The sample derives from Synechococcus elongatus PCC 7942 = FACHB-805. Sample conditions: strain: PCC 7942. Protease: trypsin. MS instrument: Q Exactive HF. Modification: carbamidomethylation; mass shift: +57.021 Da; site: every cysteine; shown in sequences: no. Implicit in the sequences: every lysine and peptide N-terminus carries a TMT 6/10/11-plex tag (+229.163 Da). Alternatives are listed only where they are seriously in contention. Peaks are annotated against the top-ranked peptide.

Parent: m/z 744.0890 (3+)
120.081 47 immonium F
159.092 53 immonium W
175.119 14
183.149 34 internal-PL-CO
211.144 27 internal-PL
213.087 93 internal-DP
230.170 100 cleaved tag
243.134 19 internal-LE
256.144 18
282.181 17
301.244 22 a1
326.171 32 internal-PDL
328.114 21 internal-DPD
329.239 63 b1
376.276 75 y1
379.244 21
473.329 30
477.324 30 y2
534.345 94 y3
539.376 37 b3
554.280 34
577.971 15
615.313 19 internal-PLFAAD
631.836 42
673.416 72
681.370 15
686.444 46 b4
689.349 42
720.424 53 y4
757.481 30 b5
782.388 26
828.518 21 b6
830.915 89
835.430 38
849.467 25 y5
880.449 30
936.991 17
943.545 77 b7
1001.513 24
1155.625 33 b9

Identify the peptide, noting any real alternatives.
VPLFAADPDLLEWGTK, 0.99

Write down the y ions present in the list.
y1, y2, y3, y4 and y5.